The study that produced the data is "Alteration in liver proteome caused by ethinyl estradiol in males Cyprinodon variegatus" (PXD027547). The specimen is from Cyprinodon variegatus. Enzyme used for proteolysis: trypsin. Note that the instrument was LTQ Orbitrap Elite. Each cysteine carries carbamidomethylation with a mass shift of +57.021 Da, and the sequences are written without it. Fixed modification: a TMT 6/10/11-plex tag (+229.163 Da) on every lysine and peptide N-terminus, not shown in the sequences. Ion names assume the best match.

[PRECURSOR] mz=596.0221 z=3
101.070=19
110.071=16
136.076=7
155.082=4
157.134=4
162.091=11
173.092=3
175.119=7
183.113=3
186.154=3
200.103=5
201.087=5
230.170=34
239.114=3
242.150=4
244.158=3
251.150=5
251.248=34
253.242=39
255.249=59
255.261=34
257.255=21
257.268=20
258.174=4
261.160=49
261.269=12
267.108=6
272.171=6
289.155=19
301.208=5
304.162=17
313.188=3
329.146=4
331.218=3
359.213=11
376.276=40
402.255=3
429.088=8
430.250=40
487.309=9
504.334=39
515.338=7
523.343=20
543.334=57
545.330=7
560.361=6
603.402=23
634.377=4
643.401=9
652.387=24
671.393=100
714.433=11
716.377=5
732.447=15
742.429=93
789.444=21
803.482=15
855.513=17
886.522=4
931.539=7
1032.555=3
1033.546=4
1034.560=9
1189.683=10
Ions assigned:
376.276,y1
504.334,y2
603.402,y3
732.447,y4
803.482,y5
931.539,y6
359.213,b1
430.250,b2
543.334,b3
671.393,b4
742.429,b5
855.513,b6
487.309,y2-17
244.158,y2-17(2+)
714.433,y4-18
331.218,a1
402.255,a2
515.338,a3
643.401,a4
173.092,int AE-28
200.103,int QA
201.087,int AE
242.150,int IQ
313.188,int AIQ
329.146,int QAE
101.070,imm. Q
230.170,tag ion
Candidate peptides: {"EAIQAIQAEVQK": "99%"}
Molecular formula: C73[13C]8H138N18[15N]2O24
Theoretical neutral mass: 1785.0402 Da
Precursor error: +2.4 ppm
Matched intensity: 53%
Bond coverage: 11 of 11
Source protein: Actinin alpha 4 (A0A3Q2DD20)
Organism: Cyprinodon variegatus
Order taken from the database: none